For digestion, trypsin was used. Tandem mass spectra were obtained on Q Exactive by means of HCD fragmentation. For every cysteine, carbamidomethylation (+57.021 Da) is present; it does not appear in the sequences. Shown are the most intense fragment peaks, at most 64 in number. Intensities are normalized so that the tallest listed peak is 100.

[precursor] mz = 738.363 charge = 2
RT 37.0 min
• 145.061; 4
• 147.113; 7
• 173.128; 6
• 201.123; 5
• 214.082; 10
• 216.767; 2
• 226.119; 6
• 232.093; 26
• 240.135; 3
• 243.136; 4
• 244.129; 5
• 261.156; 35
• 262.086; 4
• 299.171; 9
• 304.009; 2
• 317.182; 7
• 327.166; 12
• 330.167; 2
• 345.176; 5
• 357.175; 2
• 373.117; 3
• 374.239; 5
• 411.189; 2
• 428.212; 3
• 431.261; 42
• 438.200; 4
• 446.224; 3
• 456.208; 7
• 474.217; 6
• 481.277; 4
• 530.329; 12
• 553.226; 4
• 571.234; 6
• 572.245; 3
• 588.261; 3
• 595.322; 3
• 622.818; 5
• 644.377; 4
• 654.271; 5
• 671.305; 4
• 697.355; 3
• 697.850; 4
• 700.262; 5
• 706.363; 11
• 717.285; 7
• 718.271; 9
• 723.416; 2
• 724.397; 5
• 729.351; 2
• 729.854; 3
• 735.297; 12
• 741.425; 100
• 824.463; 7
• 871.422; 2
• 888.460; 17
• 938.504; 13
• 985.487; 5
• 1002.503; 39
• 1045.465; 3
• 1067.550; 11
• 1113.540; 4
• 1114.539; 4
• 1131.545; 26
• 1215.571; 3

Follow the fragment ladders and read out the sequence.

Precursor (2+) at m/z 738.363: neutral mass 1474.711 Da.

From the C-terminus, the y series, with water plus one proton (19.018) as its origin:
y1 147.113: +128.095 = K
y2 261.156: +114.043 = N
y3 374.239: +113.083 = L/I
y4 431.261: +57.022 = G
y5 530.329: +99.068 = V
y6 644.377: +114.048 = N
y7 741.425: +97.048 = P
y8 888.460: +147.035 = M(+15.99)
y9 1002.503: +114.043 = N
y10 1131.545: +129.042 = E
Mass difference, last y ion to MH+: 344.17 = residues left unassigned

For the b series, read from the N-terminus and start from a proton (1.007):
b2 145.061: +144.054 = tentatively G + S, order unknown
b3 232.093: +87.032 = S
b4 345.176: +113.083 = L/I
b5 474.217: +129.041 = E
b6 588.261: +114.044 = N
b7 735.297: +147.036 = M(+15.99)
b(n) 1045.465: +310.168 = residues left unassigned
b(n) 1215.571: +170.106 = tentatively A + V, or G + L/I, order unknown
Last b ion to MH+ minus water: 242.14 = tentatively E + L/I, or K + N, order unknown

That gives {144.054}SLENM[+15.9949]PNVGLNK; these steps do not settle the rest. I and L are not distinguished.

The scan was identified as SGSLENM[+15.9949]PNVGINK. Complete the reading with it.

Gap 144.054 -> SG (144.053)
The peptide's calculated mass is 1474.709 Da.

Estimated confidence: firm, 99%
Annotated peaks:
b(2)	145.061
y(1)	147.113
internal-SL-CO	173.128
internal-SL	201.123
b(3)-H2O	214.082
b(3)	232.093
y(2)-NH3	244.129
y(2)	261.156
internal-NM[+15.9949]	262.086
a(4)	317.182
b(4)-H2O	327.166
internal-SLE	330.167
b(4)	345.176
internal-LEN	357.175
y(3)	374.239
y(4)	431.261
a(5)	446.224
b(5)-H2O	456.208
b(5)	474.217
internal-PNVGI	481.277
y(5)	530.329
b(6)-NH3	571.234
b(6)	588.261
internal-PNVGIN	595.322
y(11)(2+)	622.818
y(6)	644.377
prec-CH4SO(2+)	706.363
b(7)-H2O	717.285
b(7)-NH3	718.271
y(7)-NH3	724.397
prec-H2O(2+)	729.351
prec-NH3(2+)	729.854
b(7)	735.297
y(7)	741.425
y(8)-CH4SO	824.463
y(8)	888.460
y(9)-CH4SO	938.504
y(9)	1002.503
b(10)	1045.465
y(10)-CH4SO	1067.550
y(10)-H2O	1113.540
y(10)-H2O iso1	1114.539
y(10)	1131.545
b(12)	1215.571